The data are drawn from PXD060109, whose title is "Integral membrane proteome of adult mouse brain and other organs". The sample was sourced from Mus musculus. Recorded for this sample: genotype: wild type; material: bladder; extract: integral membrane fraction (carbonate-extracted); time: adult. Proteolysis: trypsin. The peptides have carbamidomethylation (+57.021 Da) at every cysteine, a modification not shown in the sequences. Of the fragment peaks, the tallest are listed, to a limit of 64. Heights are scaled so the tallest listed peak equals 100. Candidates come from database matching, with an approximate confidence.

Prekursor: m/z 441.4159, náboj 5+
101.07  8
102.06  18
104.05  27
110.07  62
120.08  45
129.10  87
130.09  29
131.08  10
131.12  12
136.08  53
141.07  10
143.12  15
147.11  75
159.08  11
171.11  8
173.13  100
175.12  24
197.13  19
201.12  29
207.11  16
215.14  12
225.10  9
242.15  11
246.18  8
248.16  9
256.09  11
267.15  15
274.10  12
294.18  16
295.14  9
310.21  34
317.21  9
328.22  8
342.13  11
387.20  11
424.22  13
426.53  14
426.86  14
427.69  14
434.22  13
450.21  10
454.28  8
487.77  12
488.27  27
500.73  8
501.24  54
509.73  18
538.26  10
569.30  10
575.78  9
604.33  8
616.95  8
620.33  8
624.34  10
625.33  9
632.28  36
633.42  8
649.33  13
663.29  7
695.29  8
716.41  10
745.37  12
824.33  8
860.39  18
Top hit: LQLSHMDEVCHHYVAHVK (highly likely)
Mods: only the fixed ones; Monoisotopic mass: 2202.0463 Da; Intensity explained: 34%; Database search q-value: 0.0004; Protein: Integrin alpha-9 (Itga9, B8JK39); Location: 547-564
Marked peaks: {"101.07": "immonium Q", "102.06": "immonium E", "104.05": "immonium M", "110.07": "immonium H", "129.10": "y1-H2O", "130.09": "y1-NH3", "136.08": "immonium Y", "147.11": "y1", "242.15": "b2", "246.18": "y2", "454.28": "y4", "575.78": "y9^2", "616.95": "y15^3", "625.33": "y10^2", "716.41": "y6"}